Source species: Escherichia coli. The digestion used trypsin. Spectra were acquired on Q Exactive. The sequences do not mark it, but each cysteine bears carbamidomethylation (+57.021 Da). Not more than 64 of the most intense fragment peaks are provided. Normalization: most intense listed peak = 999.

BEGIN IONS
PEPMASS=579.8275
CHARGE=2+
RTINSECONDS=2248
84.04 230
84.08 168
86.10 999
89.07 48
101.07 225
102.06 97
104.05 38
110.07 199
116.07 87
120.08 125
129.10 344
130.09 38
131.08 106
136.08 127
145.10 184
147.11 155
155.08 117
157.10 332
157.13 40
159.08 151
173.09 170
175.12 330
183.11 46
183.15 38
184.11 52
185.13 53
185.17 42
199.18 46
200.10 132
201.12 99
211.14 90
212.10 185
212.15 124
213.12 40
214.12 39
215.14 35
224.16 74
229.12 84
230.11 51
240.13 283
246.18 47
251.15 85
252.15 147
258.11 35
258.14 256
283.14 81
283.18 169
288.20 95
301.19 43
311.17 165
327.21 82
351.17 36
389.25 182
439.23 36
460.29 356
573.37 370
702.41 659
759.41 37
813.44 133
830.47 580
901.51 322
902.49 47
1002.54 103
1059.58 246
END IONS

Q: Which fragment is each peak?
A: y(1)+ +R = 175.12; y(2)+ +L = 288.20; y(3)+ +T = 389.25; y(4)+ +A = 460.29; y(5)+ +L = 573.37; y(6)+ +E = 702.41; y(7)+ +Q = 830.47; y(8)+ +A = 901.51; y(10)+ +GT = 1059.58; b(2)+ +VG = 157.10; b(3)+ +T = 258.14; b(3)-H2O+ = 240.13; b(4)-H2O+ = 311.17; b(5)-H2O+ = 439.23; a(2)+ = 129.10; int(GT-CO) = 131.08; int(TA-CO) = 145.10; int(TA-H2O) = 155.08; int(LA-CO) = 157.13; int(GT) = 159.08; int(TA) = 173.09; int(LA) = 185.13; int(AQ) = 200.10; int(GTA-H2O) = 212.10; int(TL) = 215.14; int(GTA) = 230.11; int(QE) = 258.11; E-H2O immonium = 84.04; L/I immonium = 86.10; Q immonium = 101.07; E immonium = 102.06

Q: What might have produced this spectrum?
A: VGTAQELATLR
Confidence: 0.99

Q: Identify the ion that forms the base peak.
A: Assignment for m/z 86.10: L/I immonium, i.e. the immonium ion of leucine or isoleucine.

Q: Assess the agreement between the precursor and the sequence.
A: The m/z should be 579.8275 in theory, so the error is 0.0 ppm.

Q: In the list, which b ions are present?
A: b2 and b3.

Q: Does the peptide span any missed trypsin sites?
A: It has none.